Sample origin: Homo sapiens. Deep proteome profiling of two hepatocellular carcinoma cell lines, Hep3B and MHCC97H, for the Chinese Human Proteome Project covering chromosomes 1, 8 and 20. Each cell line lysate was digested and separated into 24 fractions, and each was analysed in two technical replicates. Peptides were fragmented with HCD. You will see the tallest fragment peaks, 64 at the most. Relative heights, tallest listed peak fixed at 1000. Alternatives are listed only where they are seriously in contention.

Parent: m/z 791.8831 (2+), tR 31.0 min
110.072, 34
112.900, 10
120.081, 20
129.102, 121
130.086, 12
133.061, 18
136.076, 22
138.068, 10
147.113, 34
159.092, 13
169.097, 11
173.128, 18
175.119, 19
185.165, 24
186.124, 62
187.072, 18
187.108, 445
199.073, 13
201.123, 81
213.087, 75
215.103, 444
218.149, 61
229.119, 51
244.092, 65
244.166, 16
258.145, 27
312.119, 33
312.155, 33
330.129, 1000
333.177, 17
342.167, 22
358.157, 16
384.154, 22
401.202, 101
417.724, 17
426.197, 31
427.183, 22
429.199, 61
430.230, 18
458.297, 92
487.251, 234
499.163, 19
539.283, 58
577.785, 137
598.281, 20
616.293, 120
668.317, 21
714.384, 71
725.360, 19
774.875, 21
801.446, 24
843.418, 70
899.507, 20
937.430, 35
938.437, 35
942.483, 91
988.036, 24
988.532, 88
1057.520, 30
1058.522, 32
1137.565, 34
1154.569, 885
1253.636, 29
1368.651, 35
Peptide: DVDVPDVNIEGPDAK (0.99)
Modified residues: none
Calculated mass: 1581.7522 Da
Intensity explained: 81%
Cleavages seen: 12 of 14
Source protein: Neuroblast differentiation-associated protein AHNAK (AHNAK, Q09666)
Protein's organism: Homo sapiens
Measured neutral mass: 1581.752 Da
Fragment matches: 330.129 = b3; 1154.569 = y11; 187.108 = a2; 215.103 = b2; 487.251 = y5; 577.785 = y11(2+); 129.102 = y1-18; 616.293 = y6; 401.202 = a4; 942.483 = y9; 201.123 = y2-17; 213.087 = int. PD; 843.418 = y8; 218.149 = y2; 429.199 = b4; 539.283 = int. PDVNI; 147.113 = y1; 312.119 = b3-18; 312.155 = int. DVP; 1058.522 = y10 M+1; 426.197 = int. PDVN; 1057.520 = y10; 1253.636 = y12; 427.183 = int. DVPD; 598.281 = y6-18; 725.360 = y14-18(2+); 430.230 = y4; 187.072 = int. EG; 333.177 = y3; 130.086 = y1-17